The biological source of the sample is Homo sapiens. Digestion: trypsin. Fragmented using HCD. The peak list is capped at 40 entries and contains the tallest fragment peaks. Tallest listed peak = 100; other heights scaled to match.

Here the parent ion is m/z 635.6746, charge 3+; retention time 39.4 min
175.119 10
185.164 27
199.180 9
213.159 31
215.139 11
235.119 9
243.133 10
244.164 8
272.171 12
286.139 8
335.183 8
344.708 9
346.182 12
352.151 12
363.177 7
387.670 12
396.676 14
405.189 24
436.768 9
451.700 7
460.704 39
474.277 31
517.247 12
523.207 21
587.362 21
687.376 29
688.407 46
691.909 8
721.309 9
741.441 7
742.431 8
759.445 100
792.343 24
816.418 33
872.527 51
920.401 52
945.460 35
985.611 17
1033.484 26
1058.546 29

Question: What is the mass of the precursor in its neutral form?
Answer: 1904.002 Da, which is the difference m/z − 1.00728 multiplied by 3.

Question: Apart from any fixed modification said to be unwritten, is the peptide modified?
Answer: Yes. Mods: carbamidomethylation on C5.

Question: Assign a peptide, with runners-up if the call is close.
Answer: AGPHC(+57.02)PTAQLIATLKNGR
How sure: almost certain

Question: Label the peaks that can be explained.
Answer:
175.119 → y1 +R
346.182 → y3 +NG
474.277 → y4 +K
587.362 → y5 +L
688.407 → y6 +T
344.708 → y6 2+
759.445 → y7 +A
872.527 → y8 +I
436.768 → y8 2+
985.611 → y9 +L
691.909 → y13 2+
363.177 → b4
523.207 → b5 +C(+57.02)
721.309 → b7 +PT
792.343 → b8 +A
396.676 → b8 2+
920.401 → b9 +Q
460.704 → b9 2+
1033.484 → b10 +L
517.247 → b10 2+
741.441 → y7-H2O
352.151 → b7-H2O 2+
387.670 → b8-H2O 2+
451.700 → b9-H2O 2+
335.183 → a4
215.139 → int(TL)
235.119 → int(PH)